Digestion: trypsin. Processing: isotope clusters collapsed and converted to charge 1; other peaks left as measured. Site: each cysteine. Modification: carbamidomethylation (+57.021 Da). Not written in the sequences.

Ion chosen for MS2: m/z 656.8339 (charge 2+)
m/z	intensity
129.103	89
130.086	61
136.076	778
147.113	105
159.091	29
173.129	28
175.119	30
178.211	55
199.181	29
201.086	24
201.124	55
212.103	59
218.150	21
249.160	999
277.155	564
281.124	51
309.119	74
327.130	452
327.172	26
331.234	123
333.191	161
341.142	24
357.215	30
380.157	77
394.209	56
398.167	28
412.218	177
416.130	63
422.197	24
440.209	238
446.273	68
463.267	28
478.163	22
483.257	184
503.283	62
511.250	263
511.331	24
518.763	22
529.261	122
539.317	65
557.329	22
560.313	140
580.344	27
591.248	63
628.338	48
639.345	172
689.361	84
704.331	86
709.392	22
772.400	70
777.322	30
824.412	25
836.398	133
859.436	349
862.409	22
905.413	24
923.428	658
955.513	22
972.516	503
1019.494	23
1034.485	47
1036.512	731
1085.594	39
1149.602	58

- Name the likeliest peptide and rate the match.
  #1 YLLSM[+15.9949]ENLWK (99%)

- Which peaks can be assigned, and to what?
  {"y1": 147.113, "y2": 333.191, "y3": 446.273, "y4": 560.313, "y5": 689.361, "y6": 836.398, "y7": 923.428, "y8": 1036.512, "y8++": 518.763, "y9": 1149.602, "b2": 277.155, "y1-H2O": 129.103, "y1-NH3": 130.086, "y6-CH4SO": 772.400, "y7-CH4SO": 859.436, "y7-H2O": 905.413, "y8-CH4SO": 972.516, "y8-NH3": 1019.494, "y9-CH4SO": 1085.594, "a2": 249.160, "internal LS-CO": 173.129, "internal LS": 201.124, "internal SM[+15.9949]EN": 478.163, "imm(Y)": 136.076, "imm(W)": 159.091}

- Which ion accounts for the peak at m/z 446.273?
  The peak at m/z 446.273 is the ion y3, which here means the last 3 residues (LWK), charge 1+.